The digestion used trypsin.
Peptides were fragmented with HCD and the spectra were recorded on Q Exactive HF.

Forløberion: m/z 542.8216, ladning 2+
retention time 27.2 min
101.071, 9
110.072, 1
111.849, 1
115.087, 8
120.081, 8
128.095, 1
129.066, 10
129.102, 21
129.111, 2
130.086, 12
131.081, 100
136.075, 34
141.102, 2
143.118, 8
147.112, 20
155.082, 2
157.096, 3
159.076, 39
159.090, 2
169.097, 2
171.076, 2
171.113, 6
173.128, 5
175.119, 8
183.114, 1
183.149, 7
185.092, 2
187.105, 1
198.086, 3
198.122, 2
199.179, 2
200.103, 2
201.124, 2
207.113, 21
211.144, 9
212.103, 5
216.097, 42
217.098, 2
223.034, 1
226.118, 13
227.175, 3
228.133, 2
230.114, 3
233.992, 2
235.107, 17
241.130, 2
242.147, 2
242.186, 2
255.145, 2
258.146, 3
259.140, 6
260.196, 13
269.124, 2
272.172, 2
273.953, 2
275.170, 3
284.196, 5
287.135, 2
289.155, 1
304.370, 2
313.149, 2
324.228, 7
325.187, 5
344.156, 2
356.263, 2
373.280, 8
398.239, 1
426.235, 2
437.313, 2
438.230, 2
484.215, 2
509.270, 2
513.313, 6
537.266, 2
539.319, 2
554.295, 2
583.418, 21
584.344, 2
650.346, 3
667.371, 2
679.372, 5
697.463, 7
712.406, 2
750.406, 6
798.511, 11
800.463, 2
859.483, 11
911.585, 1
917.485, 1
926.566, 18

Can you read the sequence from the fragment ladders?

Precursor: m/z 542.8216; charge: 2+; neutral mass: 1083.629 Da.

We read the y series from the C-terminus, starting from water plus a proton (19.018):
y1 147.112: +128.094 = K
y2 260.196: +113.084 = L/I
y3 373.280: +113.084 = L/I
y5 583.418: +210.138 = perhaps L/I + P (order unknown)
y6 697.463: +114.045 = N
y7 798.511: +101.048 = T
y 926.566: +128.055 = perhaps Q, or A + G (order unknown)
From the last y ion to the whole peptide (MH+): 158.07 = perhaps A + S, or G + T (order unknown)

b series, N-terminal end first, starting from the mass of a proton (1.007):
b2 159.076: +158.069 = perhaps A + S, or G + T (order unknown)
b3 216.097: +57.021 = G
b4 287.135: +71.038 = A

From these steps alone: <gap 158.069>GATN<gap 210.138>LLK. Any L could be I.

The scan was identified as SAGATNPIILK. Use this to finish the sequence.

SA accounts for the 158.069 gap (calc. 158.069).
PI accounts for the 210.138 gap (calc. 210.137).
Peptide mass: 1083.629 Da (calculated).

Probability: 0.99
Ions assigned:
101.071,internal-AG-CO
129.066,internal-AG
129.102,y1-H2O
130.086,y1-NH3
131.081,a2
147.112,y1
159.076,b2
183.149,internal-PI-CO
198.086,b3-H2O
199.179,internal-II-CO
200.103,internal-AGA
211.144,internal-PI
212.103,internal-NP
216.097,b3
227.175,internal-II
230.114,internal-GAT
242.186,y2-H2O
259.140,a4
260.196,y2
269.124,b4-H2O
287.135,b4
313.149,internal-TNP
324.228,internal-PII
325.187,internal-NPI
344.156,internal-GATN
373.280,y3
426.235,internal-TNPI
437.313,internal-PIIL
484.215,b6-H2O
583.418,y5
697.463,y6
798.511,y7
926.566,y9